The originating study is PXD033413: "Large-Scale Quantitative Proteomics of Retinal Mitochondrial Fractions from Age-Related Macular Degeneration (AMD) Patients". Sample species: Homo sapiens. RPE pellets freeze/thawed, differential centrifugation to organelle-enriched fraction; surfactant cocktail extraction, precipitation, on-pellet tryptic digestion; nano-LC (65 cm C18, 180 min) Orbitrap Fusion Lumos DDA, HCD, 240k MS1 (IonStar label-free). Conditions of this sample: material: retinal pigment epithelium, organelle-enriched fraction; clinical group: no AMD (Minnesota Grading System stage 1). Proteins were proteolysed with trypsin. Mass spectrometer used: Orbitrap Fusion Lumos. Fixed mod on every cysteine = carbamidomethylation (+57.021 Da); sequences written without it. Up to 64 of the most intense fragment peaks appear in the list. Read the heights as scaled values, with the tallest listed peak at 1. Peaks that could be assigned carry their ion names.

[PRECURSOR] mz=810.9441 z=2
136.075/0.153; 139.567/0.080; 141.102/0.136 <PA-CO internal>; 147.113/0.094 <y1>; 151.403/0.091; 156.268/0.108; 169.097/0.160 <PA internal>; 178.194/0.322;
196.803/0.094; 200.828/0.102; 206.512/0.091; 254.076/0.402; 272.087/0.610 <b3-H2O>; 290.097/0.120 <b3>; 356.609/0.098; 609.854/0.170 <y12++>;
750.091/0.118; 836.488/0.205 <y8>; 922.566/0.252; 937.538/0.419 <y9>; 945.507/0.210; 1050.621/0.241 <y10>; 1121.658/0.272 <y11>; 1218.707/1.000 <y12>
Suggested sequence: DSSLPALTSSALAFLK (probable)
Mass error: -2.1 ppm
Bonds covered: 7 of 15
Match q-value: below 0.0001
Residues the ladder does not order: D1-S3, S9-L15